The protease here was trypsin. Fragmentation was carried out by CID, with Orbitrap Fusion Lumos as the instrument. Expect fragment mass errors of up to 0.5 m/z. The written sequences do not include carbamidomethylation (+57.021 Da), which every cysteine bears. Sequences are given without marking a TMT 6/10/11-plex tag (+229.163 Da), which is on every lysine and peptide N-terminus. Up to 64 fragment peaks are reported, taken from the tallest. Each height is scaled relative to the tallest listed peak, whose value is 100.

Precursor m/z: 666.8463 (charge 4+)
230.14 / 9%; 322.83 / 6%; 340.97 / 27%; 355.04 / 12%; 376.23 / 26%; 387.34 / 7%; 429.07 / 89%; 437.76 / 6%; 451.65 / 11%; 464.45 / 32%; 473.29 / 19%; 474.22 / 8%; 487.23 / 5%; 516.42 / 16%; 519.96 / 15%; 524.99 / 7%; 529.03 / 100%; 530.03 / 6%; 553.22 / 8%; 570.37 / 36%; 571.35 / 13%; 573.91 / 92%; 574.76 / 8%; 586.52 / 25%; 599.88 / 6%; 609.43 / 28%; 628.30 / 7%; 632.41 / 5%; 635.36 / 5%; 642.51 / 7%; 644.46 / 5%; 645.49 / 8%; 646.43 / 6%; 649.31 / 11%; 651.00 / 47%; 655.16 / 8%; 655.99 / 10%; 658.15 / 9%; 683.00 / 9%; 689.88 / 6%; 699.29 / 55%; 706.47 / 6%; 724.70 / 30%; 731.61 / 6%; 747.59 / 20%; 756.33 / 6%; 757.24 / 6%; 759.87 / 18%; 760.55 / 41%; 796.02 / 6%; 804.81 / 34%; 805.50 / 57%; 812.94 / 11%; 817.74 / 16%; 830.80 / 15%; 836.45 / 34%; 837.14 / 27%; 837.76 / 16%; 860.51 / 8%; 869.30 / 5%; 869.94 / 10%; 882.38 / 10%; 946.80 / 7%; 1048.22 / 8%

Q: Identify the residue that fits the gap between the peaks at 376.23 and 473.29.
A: For a gap of 97.06, the match is proline (P), with residue mass 97.05.

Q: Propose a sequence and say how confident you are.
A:
#1 REEEEEDAFEDEKPPK, confident

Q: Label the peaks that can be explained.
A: 322.83 -> b3^2, 376.23 -> y1, 387.34 -> b4^2, 451.65 -> b5^2, 464.45 -> y4^2, 473.29 -> y2, 474.22 -> y2 M+1, 487.23 -> a2, 516.42 -> b6^2, 529.03 -> y5^2, 570.37 -> y3, 571.35 -> y3 M+1, 573.91 -> b7^2, 586.52 -> y6^2, 609.43 -> b8^2, 644.46 -> b3, 651.00 -> y7^2, 683.00 -> b9^2, 699.29 -> b13^3, 724.70 -> y8^2, 747.59 -> b10^2, 756.33 -> b4-17, 759.87 -> y9^2, 804.81 -> b11^2, 817.74 -> y10^2, 860.51 -> b12-18^2, 869.30 -> b12^2, 882.38 -> y11^2, 946.80 -> y12^2, 1048.22 -> b13^2

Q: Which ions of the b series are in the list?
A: b3, b4, b5, b6, b7, b8, b9, b10, b11, b12 and b13.

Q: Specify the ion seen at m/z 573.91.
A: Ion: b7^2. m/z: 573.91. Corresponds to the first 7 residues (REEEEED), charge 2+.

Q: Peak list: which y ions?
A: y1, y2, y3, y4, y5, y6, y7, y8, y9, y10, y11 and y12.